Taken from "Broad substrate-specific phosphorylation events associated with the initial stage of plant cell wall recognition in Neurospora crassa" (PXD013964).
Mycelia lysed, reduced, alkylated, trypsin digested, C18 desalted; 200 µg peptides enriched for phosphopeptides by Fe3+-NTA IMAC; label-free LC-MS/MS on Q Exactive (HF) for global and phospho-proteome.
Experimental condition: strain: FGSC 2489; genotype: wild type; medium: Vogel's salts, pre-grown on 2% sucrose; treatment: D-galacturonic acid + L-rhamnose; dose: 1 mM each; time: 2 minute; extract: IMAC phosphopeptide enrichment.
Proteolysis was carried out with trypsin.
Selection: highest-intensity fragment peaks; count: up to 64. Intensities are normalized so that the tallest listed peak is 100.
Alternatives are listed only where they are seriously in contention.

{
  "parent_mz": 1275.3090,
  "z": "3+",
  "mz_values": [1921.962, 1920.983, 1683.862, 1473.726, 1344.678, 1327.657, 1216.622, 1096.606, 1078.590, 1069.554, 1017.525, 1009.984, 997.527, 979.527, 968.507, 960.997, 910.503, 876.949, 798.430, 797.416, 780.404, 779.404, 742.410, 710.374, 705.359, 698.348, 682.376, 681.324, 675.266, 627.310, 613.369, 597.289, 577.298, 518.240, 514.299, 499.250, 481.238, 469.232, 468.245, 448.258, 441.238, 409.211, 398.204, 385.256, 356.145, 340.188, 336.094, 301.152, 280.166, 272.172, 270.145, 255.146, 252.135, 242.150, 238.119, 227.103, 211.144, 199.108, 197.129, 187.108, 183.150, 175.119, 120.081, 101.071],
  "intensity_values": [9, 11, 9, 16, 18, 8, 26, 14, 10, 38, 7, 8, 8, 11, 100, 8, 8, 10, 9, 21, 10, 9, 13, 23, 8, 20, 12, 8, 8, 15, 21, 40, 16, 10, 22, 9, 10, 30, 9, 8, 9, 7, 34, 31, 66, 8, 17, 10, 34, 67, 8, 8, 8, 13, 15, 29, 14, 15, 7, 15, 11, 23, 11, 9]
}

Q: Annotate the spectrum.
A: 101.07 [Q immonium], 120.08 [F immonium], 175.12 [y1], 183.15 [internal LP-CO], 187.11 [b2], 197.13 [internal VP], 199.11 [internal PT], 211.14 [internal LP], 227.10 [internal PE], 242.15 [internal IQ], 252.14 [internal PTA-H2O], 255.15 [y2-NH3], 270.15 [internal PTA], 272.17 [y2], 301.15 [internal TAQ], 336.09 [internal PAS[+79.9663]], 340.19 [internal PLE], 356.15 [internal PEE], 385.26 [y3], 398.20 [internal PTAQ], 468.25 [internal PLEQ], 469.23 [internal PEEI], 499.25 [internal PTAQT], 514.30 [y4], 597.29 [internal PEEIQ], 613.37 [y5], 627.31 [internal PTAQTQ], 710.37 [internal PEEIQL], 742.41 [y6], 798.43 [b8], 876.95 [y15-H3PO4++], 961.00 [y17-H3PO4++], 968.51 [y8], 979.53 [b10-H2O], 997.53 [b10], 1009.98 [y17++], 1017.53 [y18-H3PO4++], 1069.55 [y9], 1078.59 [b11-H2O], 1096.61 [b11], 1216.62 [y10], 1327.66 [y11-NH3], 1344.68 [y11], 1473.73 [y12], 1683.86 [y14], 1920.98 [y17-H3PO4]

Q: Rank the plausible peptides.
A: SVLPTAQTQAVPEEIQLPAS[+79.9663]PLEQFTPEEVELPR (confidence 0.99)

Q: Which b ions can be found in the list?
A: b2, b8, b10 and b11.

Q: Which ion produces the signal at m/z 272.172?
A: What appears at m/z 272.172 is y2, namely the last 2 residues (PR), charge 1+.

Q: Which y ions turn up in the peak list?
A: y1, y2, y3, y4, y5, y6, y8, y9, y10, y11, y12, y14 and y17.